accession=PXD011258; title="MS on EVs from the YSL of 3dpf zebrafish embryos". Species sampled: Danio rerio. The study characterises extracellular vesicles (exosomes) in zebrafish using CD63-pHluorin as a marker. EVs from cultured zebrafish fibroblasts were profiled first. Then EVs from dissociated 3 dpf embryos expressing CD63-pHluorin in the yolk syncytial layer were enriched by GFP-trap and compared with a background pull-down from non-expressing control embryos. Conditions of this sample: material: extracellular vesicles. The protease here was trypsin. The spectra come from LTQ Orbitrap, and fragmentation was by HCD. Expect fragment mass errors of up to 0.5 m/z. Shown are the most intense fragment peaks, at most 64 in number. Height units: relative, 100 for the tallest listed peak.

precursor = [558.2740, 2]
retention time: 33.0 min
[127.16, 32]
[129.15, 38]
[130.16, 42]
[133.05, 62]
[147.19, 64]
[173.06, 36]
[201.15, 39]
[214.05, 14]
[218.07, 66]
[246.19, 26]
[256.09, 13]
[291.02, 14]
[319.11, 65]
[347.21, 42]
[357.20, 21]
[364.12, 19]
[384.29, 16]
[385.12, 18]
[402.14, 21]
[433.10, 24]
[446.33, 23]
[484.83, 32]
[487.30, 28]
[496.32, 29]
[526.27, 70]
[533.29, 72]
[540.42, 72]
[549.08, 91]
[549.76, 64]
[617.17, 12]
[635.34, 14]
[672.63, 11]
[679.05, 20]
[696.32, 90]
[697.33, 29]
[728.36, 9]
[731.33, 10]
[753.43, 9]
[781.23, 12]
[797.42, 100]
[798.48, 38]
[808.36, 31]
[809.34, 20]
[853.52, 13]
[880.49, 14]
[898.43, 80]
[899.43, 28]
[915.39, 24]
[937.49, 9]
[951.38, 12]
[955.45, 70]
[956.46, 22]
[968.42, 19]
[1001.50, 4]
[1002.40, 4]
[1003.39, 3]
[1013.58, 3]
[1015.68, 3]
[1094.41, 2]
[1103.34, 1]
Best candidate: C(cam)GTTYSVTVK (99%)
Modifications: carbamidomethylation on C1
Formula: C47H78N12O17S
Intensity explained: 58%
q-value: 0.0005
Precursor neutral mass: 1114.533 Da
Order not fixed by the main ion series: none
Fragment annotation: 129.15 y1-H2O+, 133.05 a1+, 147.19 y1+, 218.07 b2+, 246.19 y2+, 291.02 a3+, 319.11 b3+, 347.21 y3+, 402.14 b4-H2O+, 446.33 y4+, 533.29 y5+, 549.08 prec-H2O++, 696.32 y6+, 697.33 y6+ iso1, 797.42 y7+, 798.48 y7+ iso1, 880.49 y8-H2O+, 898.43 y8+, 899.43 y8+ iso1, 937.49 y9-H2O+, 951.38 b9-H2O+, 955.45 y9+, 956.46 y9+ iso1